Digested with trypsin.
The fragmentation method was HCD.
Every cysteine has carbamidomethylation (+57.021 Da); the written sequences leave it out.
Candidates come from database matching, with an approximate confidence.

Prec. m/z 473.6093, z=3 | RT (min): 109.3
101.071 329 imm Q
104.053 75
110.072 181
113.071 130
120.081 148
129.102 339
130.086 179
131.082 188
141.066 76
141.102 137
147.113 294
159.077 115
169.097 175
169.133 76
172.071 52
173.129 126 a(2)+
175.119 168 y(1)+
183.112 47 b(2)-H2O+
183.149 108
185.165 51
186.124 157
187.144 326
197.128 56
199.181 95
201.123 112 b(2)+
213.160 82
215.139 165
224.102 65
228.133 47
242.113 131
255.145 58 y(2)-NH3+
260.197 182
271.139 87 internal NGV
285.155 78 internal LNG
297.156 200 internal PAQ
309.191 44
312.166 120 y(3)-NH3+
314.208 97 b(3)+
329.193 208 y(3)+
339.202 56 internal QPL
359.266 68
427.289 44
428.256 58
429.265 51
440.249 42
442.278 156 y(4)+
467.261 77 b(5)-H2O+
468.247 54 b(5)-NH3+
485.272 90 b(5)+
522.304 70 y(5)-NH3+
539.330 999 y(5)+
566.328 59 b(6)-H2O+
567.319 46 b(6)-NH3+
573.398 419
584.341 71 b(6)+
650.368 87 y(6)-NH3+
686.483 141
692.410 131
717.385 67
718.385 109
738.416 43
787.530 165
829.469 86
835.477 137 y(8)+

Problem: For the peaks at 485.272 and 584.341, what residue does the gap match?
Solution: Observed difference: 99.069. Matching residue: valine (V). Residue mass: 99.068.

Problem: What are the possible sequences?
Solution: VTLNGVPAQPLGPR (99%)

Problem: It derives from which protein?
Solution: Intercellular adhesion molecule 1 (ICAM1, P05362), residues 340 to 353.

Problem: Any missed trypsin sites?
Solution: Zero.

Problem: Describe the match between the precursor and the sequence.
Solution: The theoretical m/z is 473.6087, which gives an error of +1.4 ppm.

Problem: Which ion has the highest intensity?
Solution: The identity of the m/z 539.330 peak is y(5)+: the last 5 residues (PLGPR), charge 1+.